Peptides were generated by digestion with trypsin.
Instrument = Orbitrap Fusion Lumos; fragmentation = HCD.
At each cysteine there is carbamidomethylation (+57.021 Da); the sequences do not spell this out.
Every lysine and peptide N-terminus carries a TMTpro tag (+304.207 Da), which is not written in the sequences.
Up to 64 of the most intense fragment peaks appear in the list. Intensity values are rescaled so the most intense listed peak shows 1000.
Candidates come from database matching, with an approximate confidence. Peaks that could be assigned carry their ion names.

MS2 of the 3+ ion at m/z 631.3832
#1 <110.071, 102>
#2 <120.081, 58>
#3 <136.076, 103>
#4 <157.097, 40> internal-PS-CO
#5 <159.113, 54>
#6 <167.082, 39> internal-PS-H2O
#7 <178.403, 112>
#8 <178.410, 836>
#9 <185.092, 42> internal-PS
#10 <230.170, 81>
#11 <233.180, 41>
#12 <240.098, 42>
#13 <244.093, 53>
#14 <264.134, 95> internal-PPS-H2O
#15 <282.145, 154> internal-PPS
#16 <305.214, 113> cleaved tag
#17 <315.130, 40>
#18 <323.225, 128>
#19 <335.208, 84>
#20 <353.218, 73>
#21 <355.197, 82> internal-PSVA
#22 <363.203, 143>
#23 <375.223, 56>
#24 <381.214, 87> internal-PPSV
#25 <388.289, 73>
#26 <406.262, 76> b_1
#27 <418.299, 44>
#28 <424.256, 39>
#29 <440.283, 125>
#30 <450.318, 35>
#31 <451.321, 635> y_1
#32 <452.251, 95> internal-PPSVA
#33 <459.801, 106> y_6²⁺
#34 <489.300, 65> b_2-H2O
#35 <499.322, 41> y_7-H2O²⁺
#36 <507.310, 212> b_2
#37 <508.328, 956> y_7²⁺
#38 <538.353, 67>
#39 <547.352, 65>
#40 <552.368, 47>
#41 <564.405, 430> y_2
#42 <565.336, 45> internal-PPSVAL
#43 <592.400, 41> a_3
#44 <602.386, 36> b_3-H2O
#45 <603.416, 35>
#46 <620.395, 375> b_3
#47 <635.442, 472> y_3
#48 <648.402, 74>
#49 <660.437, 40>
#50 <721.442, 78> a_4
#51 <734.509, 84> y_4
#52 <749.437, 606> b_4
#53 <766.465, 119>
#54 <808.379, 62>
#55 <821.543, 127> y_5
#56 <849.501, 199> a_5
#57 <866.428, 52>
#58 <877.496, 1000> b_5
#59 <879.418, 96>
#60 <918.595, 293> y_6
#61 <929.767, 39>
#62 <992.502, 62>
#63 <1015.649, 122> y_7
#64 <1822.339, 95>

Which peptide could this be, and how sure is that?
TTLEQPPSVALK 0.99